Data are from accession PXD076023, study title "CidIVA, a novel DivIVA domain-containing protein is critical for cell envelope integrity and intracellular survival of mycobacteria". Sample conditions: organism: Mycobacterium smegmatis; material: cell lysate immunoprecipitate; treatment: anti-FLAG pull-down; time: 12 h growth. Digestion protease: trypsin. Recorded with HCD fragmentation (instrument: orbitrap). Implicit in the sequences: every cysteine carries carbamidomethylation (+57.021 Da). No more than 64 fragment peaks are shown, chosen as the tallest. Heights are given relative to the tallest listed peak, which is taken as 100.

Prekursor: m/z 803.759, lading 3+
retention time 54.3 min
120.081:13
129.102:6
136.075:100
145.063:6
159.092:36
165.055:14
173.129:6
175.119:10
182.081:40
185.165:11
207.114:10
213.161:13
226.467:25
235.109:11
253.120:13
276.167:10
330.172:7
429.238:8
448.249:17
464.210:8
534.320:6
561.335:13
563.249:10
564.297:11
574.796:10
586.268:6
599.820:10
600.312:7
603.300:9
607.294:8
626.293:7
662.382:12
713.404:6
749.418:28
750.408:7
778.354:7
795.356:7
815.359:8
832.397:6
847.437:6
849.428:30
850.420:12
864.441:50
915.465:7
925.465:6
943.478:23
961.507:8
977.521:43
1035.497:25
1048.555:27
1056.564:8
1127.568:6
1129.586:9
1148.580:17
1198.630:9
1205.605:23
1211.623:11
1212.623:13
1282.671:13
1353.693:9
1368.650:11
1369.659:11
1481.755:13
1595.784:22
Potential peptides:
1. VLSELASGDAIAAYALDSTLTATR 0.99
Mods: none; Cleavages seen: 15 of 23; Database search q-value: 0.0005; Measured neutral mass: 2408.255 Da
Fragment ions: 136.075 -> imm(Y) | 175.119 -> y1 | 185.165 -> a2 | 207.114 -> int. AY-CO | 213.161 -> b2 | 235.109 -> int. AY | 276.167 -> y2 | 330.172 -> y3-NH3 | 429.238 -> b4 | 448.249 -> y4 | 561.335 -> y5 | 662.382 -> y6 | 749.418 -> y7 | 864.441 -> y8 | 925.465 -> b10-H2O | 943.478 -> b10 | 977.521 -> y9 | 1048.555 -> y10 | 1056.564 -> b11 | 1198.630 -> b13 | 1211.623 -> y11 | 1212.623 -> y11 isotope | 1282.671 -> y12 | 1353.693 -> y13